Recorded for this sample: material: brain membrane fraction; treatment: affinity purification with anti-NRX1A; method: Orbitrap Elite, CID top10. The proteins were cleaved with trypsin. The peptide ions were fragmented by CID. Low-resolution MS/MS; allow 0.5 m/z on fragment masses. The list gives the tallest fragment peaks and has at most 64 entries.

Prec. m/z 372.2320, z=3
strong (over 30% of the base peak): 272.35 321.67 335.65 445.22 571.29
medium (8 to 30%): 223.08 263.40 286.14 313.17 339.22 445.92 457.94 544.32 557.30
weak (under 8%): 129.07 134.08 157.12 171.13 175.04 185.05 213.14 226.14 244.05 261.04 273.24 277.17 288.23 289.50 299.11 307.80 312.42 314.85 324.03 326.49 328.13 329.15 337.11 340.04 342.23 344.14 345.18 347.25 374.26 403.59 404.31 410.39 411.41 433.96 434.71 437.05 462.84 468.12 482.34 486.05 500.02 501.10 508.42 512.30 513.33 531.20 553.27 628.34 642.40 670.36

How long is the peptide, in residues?
Residues: 10.

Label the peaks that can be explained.
- 261.04: y2+
- 374.26: y3+
- 445.22: y4+
- 223.08: y4++
- 544.32: y5+
- 272.35: y5++
- 571.29: b5+
- 286.14: b5++
- 670.36: b6+
- 335.65: b6++
- 129.07: y1-H2O+
- 553.27: b5-H2O+

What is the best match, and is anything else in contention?
LKSEIVALNK
Estimated probability: 99%

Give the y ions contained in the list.
y2, y3, y4 and y5.